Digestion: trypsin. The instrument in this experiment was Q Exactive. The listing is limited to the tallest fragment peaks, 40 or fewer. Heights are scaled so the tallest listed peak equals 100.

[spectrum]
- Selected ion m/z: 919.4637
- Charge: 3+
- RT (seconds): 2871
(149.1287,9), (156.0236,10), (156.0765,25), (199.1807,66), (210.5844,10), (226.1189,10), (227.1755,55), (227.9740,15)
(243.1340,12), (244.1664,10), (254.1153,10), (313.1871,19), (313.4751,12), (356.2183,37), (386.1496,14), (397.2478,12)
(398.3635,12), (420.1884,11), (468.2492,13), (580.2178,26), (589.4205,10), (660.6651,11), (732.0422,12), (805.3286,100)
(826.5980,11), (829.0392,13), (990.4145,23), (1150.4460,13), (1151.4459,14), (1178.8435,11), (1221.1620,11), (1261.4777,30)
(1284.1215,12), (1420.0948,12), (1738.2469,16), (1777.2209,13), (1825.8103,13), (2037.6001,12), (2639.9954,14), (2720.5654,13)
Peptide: LIEVSSPITLQALIQC[Carbamidomethyl]GQPQC[Carbamidomethyl]YTH (high, 90%)
Precursor neutral mass: 2755.369 Da; Termini: one end was not made by the enzyme; Order not fixed by the main ion series: V4-Q15, G17-Q18, P19-Q20, Y22-T23
Labelled peaks: y1 = 156.0765, a2 = 199.1807, int(QP) = 226.1189, b2 = 227.1755, int(IE) = 243.1340, int(LQA) = 313.1871, b3 = 356.2183, int(PQC[Carbamidomethyl]) = 386.1496, y3 = 420.1884, y4 = 580.2178, y6 = 805.3286, y8 = 990.4145, y9 = 1150.4460, y9 13C = 1151.4459, y10-NH3 = 1261.4777